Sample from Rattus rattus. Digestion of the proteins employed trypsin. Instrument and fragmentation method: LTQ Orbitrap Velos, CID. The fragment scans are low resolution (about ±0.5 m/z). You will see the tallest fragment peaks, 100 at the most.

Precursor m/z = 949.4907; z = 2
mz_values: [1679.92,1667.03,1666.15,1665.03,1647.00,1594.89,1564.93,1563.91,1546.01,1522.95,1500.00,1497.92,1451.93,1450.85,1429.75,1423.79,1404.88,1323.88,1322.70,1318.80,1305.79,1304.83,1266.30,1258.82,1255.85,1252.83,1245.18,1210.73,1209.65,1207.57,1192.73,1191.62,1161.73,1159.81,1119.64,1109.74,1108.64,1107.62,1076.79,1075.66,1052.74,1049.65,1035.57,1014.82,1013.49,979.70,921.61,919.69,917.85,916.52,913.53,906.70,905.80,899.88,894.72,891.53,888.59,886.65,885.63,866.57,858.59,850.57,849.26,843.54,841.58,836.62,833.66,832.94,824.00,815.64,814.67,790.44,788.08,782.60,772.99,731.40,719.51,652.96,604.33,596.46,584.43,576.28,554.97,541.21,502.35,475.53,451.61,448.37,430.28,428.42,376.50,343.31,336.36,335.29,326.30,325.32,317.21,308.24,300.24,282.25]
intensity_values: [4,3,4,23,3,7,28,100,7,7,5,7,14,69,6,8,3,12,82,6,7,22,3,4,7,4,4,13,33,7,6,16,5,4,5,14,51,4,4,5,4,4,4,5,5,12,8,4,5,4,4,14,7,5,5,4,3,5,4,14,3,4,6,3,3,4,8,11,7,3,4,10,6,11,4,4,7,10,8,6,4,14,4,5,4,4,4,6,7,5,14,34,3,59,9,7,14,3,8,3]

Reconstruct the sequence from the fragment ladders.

The precursor's neutral mass is 1896.967 Da, given m/z 949.4907 and charge 2+.

y fragments, read from the C-terminus, starting with one water and one proton (19.018):
y(n) 335.29: +316.27 = a gap that fits C(+57.02) + R (order open)
y(n) 448.37: +113.08 = L/I
y(n) 576.28: +127.91 = Q
y(n) 790.44: +214.16 = a gap that fits D + V, or L/I + T (order open)
y(n) 919.69: +129.25 = E
y(n) 1423.79: +504.10 = an unread stretch
y(n) 1522.95: +99.16 = V
MH+ exceeds the last y ion by 375.02, corresponding to A with the terminal +304.21

Stepping through the b ions from the N-terminus, beginning from a proton (1.007):
b1 376.50: +375.49 = A with the terminal +304.21
b2 475.53: +99.03 = V
b3 604.33: +128.80 = E
b4 719.51: +115.18 = D
b5 866.57: +147.06 = a gap consistent with F, or M(+15.99)
b6 979.70: +113.13 = L/I
b7 1108.64: +128.94 = E
b8 1209.65: +101.01 = T
b9 1322.70: +113.05 = L/I
b10 1450.85: +128.15 = Q
b11 1563.91: +113.06 = L/I
b12 1665.03: +101.12 = T
The whole peptide (MH+ - H2O) lies 214.93 above the last b ion, matching a gap that fits N + T, or Q + S (order open)

Result: [iTRAQ8plex]-AVED{147.06}LETLQLT{214.93}, incomplete where a mass is shown. L stands for leucine or isoleucine, which have the same mass.

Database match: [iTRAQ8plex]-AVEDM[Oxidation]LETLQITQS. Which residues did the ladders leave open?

147.06 Da is M[Oxidation], whose residues add up to 147.035.
214.93 Da is QS, whose residues add up to 215.091.
The peptide's calculated mass is 1896.966 Da.

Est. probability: 0.99
Fragment matches: y3 +TQS = 335.29 | y4 +I = 448.37 | y5 +Q = 576.28 | y7 +TL = 790.44 | y8 +E = 919.69 | y12 = 1423.79 | y13 +V = 1522.95 | b1 +[iTRAQ8plex]-A = 376.50 | b2 +V = 475.53 | b3 +E = 604.33 | b4 +D = 719.51 | b5 +M[Oxidation] = 866.57 | b6 +L = 979.70 | b7 +E = 1108.64 | b8 +T = 1209.65 | b9 +L = 1322.70 | b10 +Q = 1450.85 | b11 +I = 1563.91 | b12 +T = 1665.03 | y3-H2O = 317.21 | y4-H2O = 430.28 | y10-H2O = 1161.73 | b8-H2O = 1191.62 | b9-H2O = 1304.83 | b11-H2O = 1546.01 | b12-H2O = 1647.00 | b7 isotope = 1109.74 | b8-H2O isotope = 1192.73 | b8 isotope = 1210.73 | b9-H2O isotope = 1305.79 | b9 isotope = 1323.88 | b10 isotope = 1451.93 | b11 isotope = 1564.93 | b12 isotope = 1666.15